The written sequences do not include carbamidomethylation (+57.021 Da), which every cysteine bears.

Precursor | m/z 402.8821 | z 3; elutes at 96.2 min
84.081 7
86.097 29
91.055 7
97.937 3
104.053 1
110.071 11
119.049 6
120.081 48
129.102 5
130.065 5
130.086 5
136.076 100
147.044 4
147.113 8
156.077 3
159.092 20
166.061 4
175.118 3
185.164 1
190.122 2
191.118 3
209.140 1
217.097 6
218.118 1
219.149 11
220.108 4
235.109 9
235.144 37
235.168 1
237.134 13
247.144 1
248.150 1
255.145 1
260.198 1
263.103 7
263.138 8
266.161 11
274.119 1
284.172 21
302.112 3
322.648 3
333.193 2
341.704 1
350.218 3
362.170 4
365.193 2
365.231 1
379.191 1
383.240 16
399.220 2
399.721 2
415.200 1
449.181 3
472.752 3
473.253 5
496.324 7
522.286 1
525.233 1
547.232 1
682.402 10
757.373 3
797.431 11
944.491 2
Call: YVFDWIVHK
Posterior probability: 0.99
Alternative assignments: n/a
Molecular formula: C61H83N13O13 | Precursor error: +0.9 ppm | Bond coverage: 8 of 8 | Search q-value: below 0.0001 | Protein's organism: Nematostella vectensis
Ion assignments:
84.081 7 Imm-K-NH3
86.097 29 Imm-L/I
91.055 7 unknown
97.937 3 unknown
104.053 1 unknown
110.071 11 Imm-H
119.049 6 unknown
120.081 48 Imm-F
129.102 5 y1-H2O
130.065 5 unknown
130.086 5 y1-NH3
136.076 100 Imm-Y
147.044 4 unknown
147.113 8 y1
156.077 3 unknown
159.092 20 Imm-W
166.061 4 unknown
175.118 3 unknown
185.164 1 unknown
190.122 2 unknown
191.118 3 unknown
209.140 1 internal VH-CO
217.097 6 unknown
218.118 1 unknown
219.149 11 internal VF-CO
220.108 4 unknown
235.109 9 internal FD-CO
235.144 37 a2
235.168 1 unknown
237.134 13 internal VH
247.144 1 internal VF
248.150 1 unknown
255.145 1 unknown
260.198 1 unknown
263.103 7 internal FD
263.138 8 b2
266.161 11 y2-H2O
274.119 1 internal DW-CO
284.172 21 y2
302.112 3 internal DW
322.648 3 unknown
333.193 2 y5-NH3++
341.704 1 y5++
350.218 3 internal IVH
362.170 4 internal VFD
365.193 2 unknown
365.231 1 y3-H2O
379.191 1 unknown
383.240 16 y3
399.220 2 y6++
399.721 2 y6++ 13C
415.200 1 internal DWI
449.181 3 internal FDW
472.752 3 y7++
473.253 5 unknown
496.324 7 y4
522.286 1 y8++
525.233 1 b4
547.232 1 unknown
682.402 10 y5
757.373 3 unknown
797.431 11 y6
944.491 2 y7

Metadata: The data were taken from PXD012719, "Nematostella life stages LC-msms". The sample is from Nematostella vectensis. The protein sample was treated with trypsin for digestion. Recorded with HCD fragmentation (instrument: Q Exactive).